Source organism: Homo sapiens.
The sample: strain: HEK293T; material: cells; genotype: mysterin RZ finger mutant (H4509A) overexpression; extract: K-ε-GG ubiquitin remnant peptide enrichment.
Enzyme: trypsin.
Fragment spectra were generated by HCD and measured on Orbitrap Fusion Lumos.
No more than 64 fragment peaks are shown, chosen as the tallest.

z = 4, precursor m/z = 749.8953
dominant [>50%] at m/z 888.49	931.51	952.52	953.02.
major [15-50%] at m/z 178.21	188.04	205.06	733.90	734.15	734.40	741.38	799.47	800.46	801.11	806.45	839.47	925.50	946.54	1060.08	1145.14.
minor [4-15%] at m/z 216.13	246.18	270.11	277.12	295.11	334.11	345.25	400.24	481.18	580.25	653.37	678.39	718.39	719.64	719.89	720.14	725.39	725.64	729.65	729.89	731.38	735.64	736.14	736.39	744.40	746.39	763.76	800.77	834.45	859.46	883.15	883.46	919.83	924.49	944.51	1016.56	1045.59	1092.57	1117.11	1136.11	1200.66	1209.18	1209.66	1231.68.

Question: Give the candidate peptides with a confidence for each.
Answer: GM[Oxidation]EFVQGLSKPGRPHQWVFPK[GG]DVVK
Match confidence: probable
Alternative assignments: nothing close

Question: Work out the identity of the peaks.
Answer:
  246.18 y2
  345.25 y3
  799.47 y6
  400.24 y6^2+
  946.54 y7
  1231.68 y9
  952.52 y15^2+
  1016.56 y16^2+
  1060.08 y17^2+
  1145.14 y19^2+
  763.76 y19^3+
  1209.18 y20^2+
  806.45 y20^3+
  839.47 y21^3+
  888.49 y22^3+
  931.51 y23^3+
  735.64 y24^4+
  205.06 b2
  334.11 b3
  481.18 b4
  580.25 b5
  1200.66 y20-17^2+
  270.11 b3-64
  733.90 precursor-64^4+
  216.13 SK internal
  277.12 EF internal
  653.37 PK[GG]DVV internal
  734.15 precursor-64^4+ 13C
  734.40 precursor-64^4+ 13C2
  953.02 y15^2+ 13C